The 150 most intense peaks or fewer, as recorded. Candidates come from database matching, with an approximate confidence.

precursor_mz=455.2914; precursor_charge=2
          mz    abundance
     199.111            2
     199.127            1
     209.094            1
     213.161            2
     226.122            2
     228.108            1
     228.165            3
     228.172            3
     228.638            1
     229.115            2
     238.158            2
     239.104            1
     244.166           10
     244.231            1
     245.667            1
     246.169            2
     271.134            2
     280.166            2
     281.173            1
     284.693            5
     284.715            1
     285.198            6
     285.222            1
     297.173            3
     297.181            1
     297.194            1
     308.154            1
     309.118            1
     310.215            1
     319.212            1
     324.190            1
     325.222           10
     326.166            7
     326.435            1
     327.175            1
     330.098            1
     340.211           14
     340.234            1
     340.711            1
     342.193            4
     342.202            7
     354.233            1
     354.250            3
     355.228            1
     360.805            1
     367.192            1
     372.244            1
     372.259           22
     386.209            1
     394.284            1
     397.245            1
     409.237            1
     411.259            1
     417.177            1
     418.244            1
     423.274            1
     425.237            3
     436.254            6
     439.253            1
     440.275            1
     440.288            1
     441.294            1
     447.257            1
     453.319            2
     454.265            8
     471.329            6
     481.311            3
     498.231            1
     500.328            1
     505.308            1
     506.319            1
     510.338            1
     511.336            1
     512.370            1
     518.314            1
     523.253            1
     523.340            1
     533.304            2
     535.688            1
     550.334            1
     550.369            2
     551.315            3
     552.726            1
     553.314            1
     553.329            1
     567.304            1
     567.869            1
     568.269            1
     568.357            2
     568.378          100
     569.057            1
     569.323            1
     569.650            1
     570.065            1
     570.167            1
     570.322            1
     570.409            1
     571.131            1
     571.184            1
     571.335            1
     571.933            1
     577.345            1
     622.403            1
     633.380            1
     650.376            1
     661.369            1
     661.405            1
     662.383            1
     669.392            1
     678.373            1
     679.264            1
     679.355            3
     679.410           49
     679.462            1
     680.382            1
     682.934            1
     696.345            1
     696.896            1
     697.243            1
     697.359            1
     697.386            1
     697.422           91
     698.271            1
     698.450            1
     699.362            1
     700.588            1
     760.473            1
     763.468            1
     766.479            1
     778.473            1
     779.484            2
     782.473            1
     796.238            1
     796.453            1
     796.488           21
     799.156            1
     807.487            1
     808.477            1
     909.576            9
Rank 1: LVEPVKPK
Confidence: 0.99
Mods: none
Molecular formula: C43H76N10O11
Precursor mass error: -1.4 ppm
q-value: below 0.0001
Organism: Akkermansia muciniphila
Precursor neutral mass: 908.568 Da
Peaks accounted for:
y2	244.166
y3	372.259
y4	471.329
y5	568.378
y5^2	284.693
y6	697.422
y7	796.488
b2	213.161
b3	342.202
b4	439.253
b7	763.468
y3-18	354.250
y3-17	355.228
y4-18	453.319
y6-18	679.410
y6-18^2	340.211
y7-18	778.473
b3-18	324.190
a4	411.259
precursor	909.576
internal VK	228.172
internal PVK	325.222
internal VEPV	425.237
internal EPVK	454.265
y6-18^2 M+1	340.711

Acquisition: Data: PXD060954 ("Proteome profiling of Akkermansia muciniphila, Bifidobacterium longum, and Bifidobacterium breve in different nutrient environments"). Derived from Akkermansia muciniphila ATCC BAA-835. Experimental condition: strain: ATCC BAA-835; treatment: monoculture; medium: BHI base medium; material: cell pellet; time: 24 h. For digestion, trypsin was used. Measurements were performed with timsTOF Pro as the instrument.